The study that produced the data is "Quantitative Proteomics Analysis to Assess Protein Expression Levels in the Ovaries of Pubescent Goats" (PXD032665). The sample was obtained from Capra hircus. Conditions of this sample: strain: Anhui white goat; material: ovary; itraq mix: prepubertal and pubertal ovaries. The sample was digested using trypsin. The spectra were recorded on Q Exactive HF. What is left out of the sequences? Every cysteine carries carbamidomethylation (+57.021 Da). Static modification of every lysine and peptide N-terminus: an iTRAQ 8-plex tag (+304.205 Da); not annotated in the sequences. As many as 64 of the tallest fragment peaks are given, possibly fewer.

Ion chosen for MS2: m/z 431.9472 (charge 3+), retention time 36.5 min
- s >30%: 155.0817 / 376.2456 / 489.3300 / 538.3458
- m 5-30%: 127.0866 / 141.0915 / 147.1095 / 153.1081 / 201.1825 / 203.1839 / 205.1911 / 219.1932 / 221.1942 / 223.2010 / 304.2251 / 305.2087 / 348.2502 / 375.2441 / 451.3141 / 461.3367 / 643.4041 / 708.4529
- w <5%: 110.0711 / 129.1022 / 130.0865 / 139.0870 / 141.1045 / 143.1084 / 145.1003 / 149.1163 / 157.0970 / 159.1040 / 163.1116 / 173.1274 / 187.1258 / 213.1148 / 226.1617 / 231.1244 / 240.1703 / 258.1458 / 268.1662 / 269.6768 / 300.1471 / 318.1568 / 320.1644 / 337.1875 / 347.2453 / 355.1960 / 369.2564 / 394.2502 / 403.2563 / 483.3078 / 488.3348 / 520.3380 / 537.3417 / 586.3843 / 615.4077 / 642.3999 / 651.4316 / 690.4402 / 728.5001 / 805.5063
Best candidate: ALPGLSK
Confidence: 0.99
Modifications: only the fixed ones
Elemental formula: C45[13C]14H104N14[15N]2O15
Precursor mass error: -6.2 ppm
Cleavages seen: 6 of 6
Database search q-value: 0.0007
Measured neutral mass: 1292.820 Da
Identified fragments: 127.0866 PG-CO internal | 155.0817 PG internal | 226.1617 y1^2+ | 258.1458 GLS internal | 268.1662 LPG internal | 269.6768 y2^2+ | 305.2087 tag ion | 348.2502 a1 | 355.1960 PGLS internal | 376.2456 b1 | 394.2502 y5-H2O^2+ | 403.2563 y5^2+ | 451.3141 y1 | 461.3367 a2 | 489.3300 b2 | 520.3380 y2-H2O | 538.3458 y2 | 586.3843 b3 | 615.4077 a4 | 643.4041 b4 | 651.4316 y3 | 690.4402 y4-H2O | 708.4529 y4 | 805.5063 y5